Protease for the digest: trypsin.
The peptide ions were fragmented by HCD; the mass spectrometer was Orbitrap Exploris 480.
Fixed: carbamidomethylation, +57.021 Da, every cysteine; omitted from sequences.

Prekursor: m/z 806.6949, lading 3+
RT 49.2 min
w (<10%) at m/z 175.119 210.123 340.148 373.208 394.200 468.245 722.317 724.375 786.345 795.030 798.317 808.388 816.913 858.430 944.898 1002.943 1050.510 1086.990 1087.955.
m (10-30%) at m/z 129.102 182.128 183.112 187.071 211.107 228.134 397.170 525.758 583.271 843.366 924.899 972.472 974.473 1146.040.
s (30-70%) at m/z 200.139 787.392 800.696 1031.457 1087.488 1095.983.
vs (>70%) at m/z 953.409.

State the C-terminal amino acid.
Arginine, written R.

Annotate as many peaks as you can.
ion	m/z
y1	175.119
y9	1050.510
y9++	525.758
y10++	583.271
y12++	722.317
y13++	786.345
y14++	843.366
y15++	924.899
y16++	953.409
y17++	1002.943
y18++	1031.457
y19++	1095.983
b2	228.134
y16-NH3++	944.898
b2-H2O	210.123
b2-NH3	211.107
b3-NH3	340.148
b4-NH3	397.170
a2	200.139
parent-H2O+++	800.696
int(EG)	187.071

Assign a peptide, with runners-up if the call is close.
QVEGVGYNQYDDSMTASQNRR
Chance of being right: 99%
Alternatives: none

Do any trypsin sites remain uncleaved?
The enzyme failed to cut after R20, giving a count of 1.

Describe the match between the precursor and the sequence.
Against the calculated m/z of 806.6961, the error is -1.5 ppm.

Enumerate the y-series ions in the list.
y1, y9, y10, y12, y13, y14, y15, y16, y17, y18 and y19.